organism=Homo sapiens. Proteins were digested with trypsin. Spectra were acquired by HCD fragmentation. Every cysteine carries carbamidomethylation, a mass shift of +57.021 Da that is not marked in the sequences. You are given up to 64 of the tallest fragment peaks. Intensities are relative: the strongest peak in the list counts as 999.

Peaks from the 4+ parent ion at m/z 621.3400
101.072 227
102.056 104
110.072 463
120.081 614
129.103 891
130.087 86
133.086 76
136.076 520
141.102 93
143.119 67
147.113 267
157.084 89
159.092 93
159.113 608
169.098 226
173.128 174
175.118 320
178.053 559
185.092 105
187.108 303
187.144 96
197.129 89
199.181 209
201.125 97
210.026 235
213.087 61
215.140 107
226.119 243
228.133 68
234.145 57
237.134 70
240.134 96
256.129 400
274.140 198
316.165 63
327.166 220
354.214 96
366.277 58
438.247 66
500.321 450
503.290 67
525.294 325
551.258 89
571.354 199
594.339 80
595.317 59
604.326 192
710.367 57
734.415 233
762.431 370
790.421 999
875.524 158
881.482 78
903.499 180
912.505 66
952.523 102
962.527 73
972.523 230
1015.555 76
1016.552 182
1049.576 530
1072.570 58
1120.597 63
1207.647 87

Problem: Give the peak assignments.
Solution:
  147.113 y1 +K
  500.321 y4 +PQK
  571.354 y5 +A
  734.415 y6 +Y
  881.482 y7 +F
  952.523 y8 +A
  1049.576 y9 +P
  525.294 y9++
  1120.597 y10 +A
  1207.647 y11 +S
  604.326 y11++
  185.092 b2 +[Acetyl]-AA
  438.247 b4 +PR
  790.421 b8
  903.499 b9 +I
  129.103 y1-H2O
  130.087 y1-NH3
  595.317 y11-H2O++
  972.523 b10-H2O
  1072.570 b11-NH3
  141.102 int(AP-CO)
  159.113 int(SV-CO)
  169.098 int(AP)
  173.128 int(IS-CO)
  187.108 int(SV)
  201.125 int(IS)
  226.119 int(PQ)
  240.134 int(APA)
  256.129 int(SPA)
  274.140 int(SVS)
  316.165 int(PAF)
  327.166 int(SAPA)
  354.214 int(PQK)
  101.072 immonium Q
  120.081 immonium F
  136.076 immonium Y

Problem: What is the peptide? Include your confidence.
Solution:
1) [Acetyl]-AAPRPSPAISVSVSAPAFYAPQKK - 99%

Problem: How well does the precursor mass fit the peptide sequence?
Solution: Error in ppm: -2.9 (calculated m/z 621.3418).

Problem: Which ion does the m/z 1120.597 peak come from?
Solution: The peak at m/z 1120.597 comes from y10, that is, the last 10 residues (APAFYAPQKK), charge 1+.

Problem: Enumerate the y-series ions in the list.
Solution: y1, y4, y5, y6, y7, y8, y9, y10 and y11.